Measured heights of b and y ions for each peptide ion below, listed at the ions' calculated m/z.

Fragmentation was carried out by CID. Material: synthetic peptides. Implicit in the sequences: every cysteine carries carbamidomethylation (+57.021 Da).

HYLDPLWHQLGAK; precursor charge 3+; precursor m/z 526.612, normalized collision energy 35
BEGIN PEAKS
m=218.150;h=2 <y2>
m=275.171;h=9 <y3>
m=301.130;h=73 <b2>
m=313.650;h=2 <b5++>
m=327.190;h=23 <y6++>
m=370.192;h=2 <b6++>
m=388.255;h=14 <y4>
m=414.214;h=8 <b3>
m=420.230;h=49 <y7++>
m=463.232;h=4 <b7++>
m=476.772;h=16 <y8++>
m=516.314;h=53 <y5>
m=529.241;h=2 <b4>
m=531.761;h=2 <b8++>
m=582.812;h=8 <y10++>
m=595.791;h=11 <b9++>
m=626.293;h=19 <b5>
m=639.354;h=44 <y11++>
m=652.333;h=8 <b10++>
m=653.373;h=89 <y6>
m=680.844;h=10 <b11++>
m=716.362;h=21 <b12++>
m=720.885;h=56 <y12++>
m=739.377;h=43 <b6>
m=839.452;h=100 <y7>
m=925.457;h=11 <b7>
m=952.536;h=7 <y8>
m=1049.589;h=2 <y9>
END PEAKS

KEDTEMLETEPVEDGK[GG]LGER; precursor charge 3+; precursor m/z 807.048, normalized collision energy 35
BEGIN PEAKS
m=258.145;h=2 <b2>
m=304.162;h=4 <y2>
m=358.706;h=1 <y5++>
m=361.183;h=12 <y3>
m=367.655;h=1 <b6++>
m=373.172;h=3 <b3>
m=387.217;h=6 <y6++>
m=424.197;h=2 <b7++>
m=444.730;h=7 <y7++>
m=474.267;h=19 <y4>
m=509.252;h=6 <y8++>
m=539.242;h=3 <b9++>
m=558.786;h=6 <y9++>
m=603.262;h=7 <b5>
m=603.763;h=2 <b10++>
m=607.312;h=100 <y10++>
m=652.290;h=9 <b11++>
m=671.833;h=9 <y11++>
m=701.824;h=7 <b12++>
m=716.405;h=10 <y5>
m=722.357;h=10 <y12++>
m=734.303;h=15 <b6>
m=766.345;h=7 <b13++>
m=773.426;h=23 <y6>
m=786.879;h=12 <y13++>
m=823.859;h=5 <b14++>
m=843.421;h=3 <y14++>
m=847.387;h=15 <b7>
m=852.369;h=8 <b15++>
m=888.453;h=43 <y7>
m=908.941;h=3 <y15++>
m=973.438;h=10 <b16++>
m=976.429;h=16 <b8>
m=1017.496;h=31 <y8>
m=1023.986;h=9 <y17++>
m=1029.980;h=11 <b17++>
m=1058.491;h=4 <b18++>
m=1077.477;h=8 <b9>
m=1081.500;h=3 <y18++>
m=1116.564;h=6 <y9>
m=1123.012;h=4 <b19++>
m=1146.021;h=8 <y19++>
m=1206.519;h=51 <b10>
m=1213.617;h=43 <y10>
m=1342.660;h=2 <y11>
m=1402.641;h=4 <b12>
m=1531.683;h=2 <b13>
m=1646.710;h=3 <b14>
END PEAKS

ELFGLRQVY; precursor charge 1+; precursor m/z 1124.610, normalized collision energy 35
BEGIN PEAKS
m=447.224;h=2 <b4>
m=560.308;h=3 <b5>
m=565.309;h=3 <y4>
m=678.393;h=2 <y5>
m=716.409;h=40 <b6>
m=735.415;h=7 <y6>
m=844.468;h=25 <b7>
m=882.483;h=9 <y7>
m=943.536;h=58 <b8>
m=995.567;h=100 <y8>
END PEAKS

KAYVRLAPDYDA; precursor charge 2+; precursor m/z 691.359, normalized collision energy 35
BEGIN PEAKS
m=368.145;h=6 <y3>
m=401.750;h=3 <b7++>
m=450.277;h=2 <b8++>
m=460.727;h=10 <y8++>
m=462.271;h=3 <b4>
m=483.172;h=2 <y4>
m=507.790;h=39 <b9++>
m=510.261;h=2 <y9++>
m=580.225;h=53 <y5>
m=589.322;h=30 <b10++>
m=591.793;h=4 <y10++>
m=618.372;h=11 <b5>
m=627.312;h=15 <y11++>
m=646.835;h=100 <b11++>
m=651.262;h=11 <y6>
m=731.456;h=8 <b6>
m=764.346;h=3 <y7>
m=802.493;h=76 <b7>
m=899.546;h=3 <b8>
m=920.447;h=7 <y8>
m=1014.573;h=15 <b9>
m=1019.516;h=6 <y9>
m=1177.636;h=3 <b10>
m=1182.579;h=11 <y10>
m=1253.616;h=17 <y11>
END PEAKS

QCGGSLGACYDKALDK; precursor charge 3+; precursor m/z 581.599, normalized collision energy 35
BEGIN PEAKS
m=262.140;h=4 <y2>
m=287.682;h=8 <y5++>
m=289.096;h=3 <b2>
m=345.195;h=2 <y6++>
m=375.224;h=3 <y3>
m=403.139;h=2 <b4>
m=426.727;h=3 <y7++>
m=446.261;h=4 <y4>
m=506.742;h=16 <y8++>
m=542.261;h=13 <y9++>
m=570.771;h=62 <y10++>
m=574.356;h=3 <y5>
m=627.313;h=26 <y11++>
m=649.269;h=2 <b12++>
m=660.277;h=2 <b7>
m=670.829;h=29 <y12++>
m=684.787;h=2 <b13++>
m=689.383;h=5 <y6>
m=699.340;h=29 <y13++>
m=727.851;h=100 <y14++>
m=731.314;h=4 <b8>
m=741.329;h=6 <b14++>
m=798.843;h=7 <b15++>
m=807.866;h=5 <y15++>
m=852.446;h=6 <y7>
m=891.345;h=1 <b9>
m=1012.477;h=2 <y8>
END PEAKS

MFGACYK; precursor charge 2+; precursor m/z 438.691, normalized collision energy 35
BEGIN PEAKS
m=279.116;h=30 <b2>
m=336.138;h=2 <b3>
m=373.171;h=2 <y6++>
m=470.207;h=2 <y3>
m=541.244;h=2 <y4>
m=598.265;h=100 <y5>
m=745.334;h=32 <y6>
END PEAKS

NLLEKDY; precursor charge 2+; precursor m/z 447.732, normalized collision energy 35
BEGIN PEAKS
m=182.081;h=4 <y1>
m=228.134;h=35 <b2>
m=297.108;h=2 <y2>
m=334.169;h=1 <y5++>
m=341.218;h=21 <b3>
m=390.711;h=5 <y6++>
m=425.203;h=12 <y3>
m=470.261;h=3 <b4>
m=554.246;h=35 <y4>
m=667.330;h=100 <y5>
m=713.383;h=6 <b6>
END PEAKS

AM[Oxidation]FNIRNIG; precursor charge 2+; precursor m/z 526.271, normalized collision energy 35
BEGIN PEAKS
m=189.123;h=1 <y2>
m=219.080;h=6 <b2>
m=303.166;h=1 <y3>
m=366.148;h=5 <b3>
m=417.235;h=1 <y7++>
m=432.213;h=12 <b7++>
m=459.267;h=20 <y4>
m=480.191;h=30 <b4>
m=488.755;h=100 <b8++>
m=490.753;h=3 <y8++>
m=572.352;h=4 <y5>
m=593.275;h=11 <b5>
m=686.394;h=9 <y6>
m=749.376;h=5 <b6>
m=833.463;h=30 <y7>
m=863.419;h=8 <b7>
END PEAKS

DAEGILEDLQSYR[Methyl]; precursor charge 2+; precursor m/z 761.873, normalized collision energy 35
BEGIN PEAKS
m=316.114;h=2 <b3>
m=352.198;h=11 <y2>
m=373.135;h=9 <b4>
m=398.203;h=1 <y6++>
m=439.230;h=32 <y3>
m=462.725;h=2 <y7++>
m=486.219;h=31 <b5>
m=519.267;h=1 <y8++>
m=567.289;h=21 <y4>
m=575.809;h=2 <y9++>
m=599.304;h=25 <b6>
m=604.320;h=6 <y10++>
m=668.841;h=20 <y11++>
m=680.373;h=9 <y5>
m=704.359;h=9 <y12++>
m=728.346;h=20 <b7>
m=795.400;h=36 <y6>
m=843.373;h=10 <b8>
m=924.442;h=57 <y7>
m=956.457;h=19 <b9>
m=1037.526;h=100 <y8>
m=1084.516;h=19 <b10>
m=1150.610;h=5 <y9>
m=1171.548;h=13 <b11>
m=1207.632;h=10 <y10>
m=1334.611;h=6 <b12>
END PEAKS